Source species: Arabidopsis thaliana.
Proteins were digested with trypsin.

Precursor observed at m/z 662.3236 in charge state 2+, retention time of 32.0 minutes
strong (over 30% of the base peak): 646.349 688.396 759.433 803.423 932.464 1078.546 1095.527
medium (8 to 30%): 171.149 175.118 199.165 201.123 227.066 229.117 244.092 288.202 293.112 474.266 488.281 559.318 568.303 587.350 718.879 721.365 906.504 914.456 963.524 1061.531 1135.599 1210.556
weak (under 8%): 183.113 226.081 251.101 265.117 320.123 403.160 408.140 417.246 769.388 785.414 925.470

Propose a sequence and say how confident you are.
LDYEDTIGELR
How sure: 99%

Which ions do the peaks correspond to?
m/z 175.118: y1
m/z 201.123: a2
m/z 229.117: b2
m/z 265.117: internal YE-CO
m/z 288.202: y2
m/z 293.112: internal YE
m/z 408.140: internal DYE
m/z 417.246: y3
m/z 474.266: y4
m/z 587.350: y5
m/z 688.396: y6
m/z 785.414: y7-H2O
m/z 803.423: y7
m/z 914.456: y8-H2O
m/z 932.464: y8
m/z 1095.527: y9
m/z 1210.556: y10